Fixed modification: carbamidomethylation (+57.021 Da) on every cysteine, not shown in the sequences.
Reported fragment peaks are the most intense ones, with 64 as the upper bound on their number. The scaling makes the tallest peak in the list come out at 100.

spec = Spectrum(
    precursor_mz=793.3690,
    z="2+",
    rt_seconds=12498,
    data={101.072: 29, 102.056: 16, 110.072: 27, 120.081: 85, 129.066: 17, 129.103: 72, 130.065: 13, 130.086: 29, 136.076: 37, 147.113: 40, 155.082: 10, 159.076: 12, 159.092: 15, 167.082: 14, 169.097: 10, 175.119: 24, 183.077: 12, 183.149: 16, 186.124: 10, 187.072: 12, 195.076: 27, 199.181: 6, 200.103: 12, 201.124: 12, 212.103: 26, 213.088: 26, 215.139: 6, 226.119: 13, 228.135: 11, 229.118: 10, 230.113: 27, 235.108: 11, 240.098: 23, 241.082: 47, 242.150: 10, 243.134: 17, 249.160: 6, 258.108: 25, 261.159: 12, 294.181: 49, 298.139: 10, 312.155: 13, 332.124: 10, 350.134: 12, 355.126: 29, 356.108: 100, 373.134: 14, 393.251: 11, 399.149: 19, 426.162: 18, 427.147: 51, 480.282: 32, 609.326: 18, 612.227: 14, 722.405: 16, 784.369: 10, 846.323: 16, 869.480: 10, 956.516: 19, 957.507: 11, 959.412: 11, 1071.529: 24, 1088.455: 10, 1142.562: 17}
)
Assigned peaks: y1 +K = 147.113, y2 +F = 294.181, y3 +V = 393.251, y4 +S = 480.282, y5 +E = 609.326, y6 +L = 722.405, y7 +F = 869.480, y8 +S = 956.516, y9 +D = 1071.529, y10 +A = 1142.562, b2 +QE = 258.108, b3 +D = 373.134, y1-H2O = 129.103, y1-NH3 = 130.086, b2-H2O = 240.098, b2-NH3 = 241.082, b3-H2O = 355.126, b3-NH3 = 356.108, b4-H2O = 426.162, b4-NH3 = 427.147, b6-H2O = 612.227, b8-H2O = 846.323, b9-H2O = 959.412, b10-H2O = 1088.455, a1 = 101.072, a2 = 230.113, precursor-H2O^2 = 784.369, internal DA-CO = 159.076, internal DA = 187.072, internal LE-CO = 215.139, internal SF = 235.108, internal LE = 243.134, internal FL = 261.159, internal DSF-H2O = 332.124, internal DSF = 350.134, imm(E) = 102.056, imm(F) = 120.081
Candidate: QEDAADSFLESVFK
Confidence: 0.90
Molecular formula: C70H104N16O26 | Monoisotopic mass: 1584.7308 Da | Error: -4.6 ppm | Intensity explained: 70% | Cleavages seen: 12 of 13 | Taxon: Homo sapiens | Measured neutral mass: 1584.723 Da | Order not shown by the fragments: Q1-E2

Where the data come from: This one is from Homo sapiens. Sample conditions: material: peripheral blood mononuclear cells; treatment: untreated control; extract: cytoplasmic proteins; method: LC-MS/MS, Q Exactive. Fragmented by HCD.